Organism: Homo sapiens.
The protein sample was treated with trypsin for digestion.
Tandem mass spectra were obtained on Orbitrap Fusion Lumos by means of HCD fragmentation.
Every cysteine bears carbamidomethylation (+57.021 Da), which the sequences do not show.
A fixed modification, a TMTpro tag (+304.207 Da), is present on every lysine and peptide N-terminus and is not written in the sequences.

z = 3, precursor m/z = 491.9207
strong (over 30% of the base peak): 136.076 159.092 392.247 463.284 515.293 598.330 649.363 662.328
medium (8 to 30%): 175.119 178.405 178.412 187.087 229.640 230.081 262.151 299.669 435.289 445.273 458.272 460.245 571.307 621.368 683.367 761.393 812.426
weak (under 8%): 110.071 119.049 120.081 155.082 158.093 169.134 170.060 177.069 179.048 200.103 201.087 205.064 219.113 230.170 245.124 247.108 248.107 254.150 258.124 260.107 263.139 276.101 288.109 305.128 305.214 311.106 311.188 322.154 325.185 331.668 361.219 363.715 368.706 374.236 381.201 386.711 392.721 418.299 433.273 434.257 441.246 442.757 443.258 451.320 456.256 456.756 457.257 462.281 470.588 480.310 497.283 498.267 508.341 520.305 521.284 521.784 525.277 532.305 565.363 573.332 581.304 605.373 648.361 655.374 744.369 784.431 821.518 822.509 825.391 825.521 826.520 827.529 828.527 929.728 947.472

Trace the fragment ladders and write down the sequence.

The neutral mass of the precursor (m/z 491.9207, 3+) is 1472.740 Da.

Here is the y series, read from the C-terminus and starting from water plus a proton (19.018):
y1 175.119: +156.101 = R
y2 262.151: +87.032 = S
y3 361.219: +99.068 = V
y4 458.272: +97.053 = P
y5 515.293: +57.021 = G
y6 662.328: +147.035 = M(+15.99)
y7 825.391: +163.063 = Y
Last y ion to MH+: 648.36 = a gap of unknown composition

Stepping through the b ions from the N-terminus, beginning from a proton (1.007):
b1 392.247: +391.240 = S with the terminal +304.21
b2 463.284: +71.037 = A
b3 649.363: +186.079 = W
b4 812.426: +163.063 = Y

The match is the peptide SAWYM[+15.9949]GPVSR. Its calculated mass is 1472.741 Da.

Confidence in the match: confident, 99%
Annotated peaks:
* 136.076 = imm(Y)
* 515.293 = y5+
* 649.363 = b3+
* 463.284 = b2+
* 598.330 = y6-CH4SO+
* 159.092 = imm(W)
* 662.328 = y6+
* 392.247 = b1+
* 621.368 = a3+
* 458.272 = y4+
* 812.426 = b4+
* 761.393 = y7-CH4SO+
* 175.119 = y1+
* 435.289 = a2+
* 299.669 = y6-CH4SO++
* 445.273 = b2-H2O+
* 229.640 = y4++
* 262.151 = y2+
* 825.391 = y7+
* 361.219 = y3+
* 470.588 = precursor-CH4SO+++
* 245.124 = y2-NH3+
* 498.267 = y5-NH3+
* 784.431 = a4+
* 155.082 = internal-GP
* 441.246 = y4-NH3+
* 305.214 = whole tag
* 177.069 = internal-M[+15.9949]G-CO
* 497.283 = y5-H2O+
* 947.472 = y8-CH4SO+
* 205.064 = internal-M[+15.9949]G
* 311.106 = internal-YM[+15.9949]
* 254.150 = internal-GPV
* 331.668 = y6++
* 158.093 = y1-NH3+
* 258.124 = internal-AW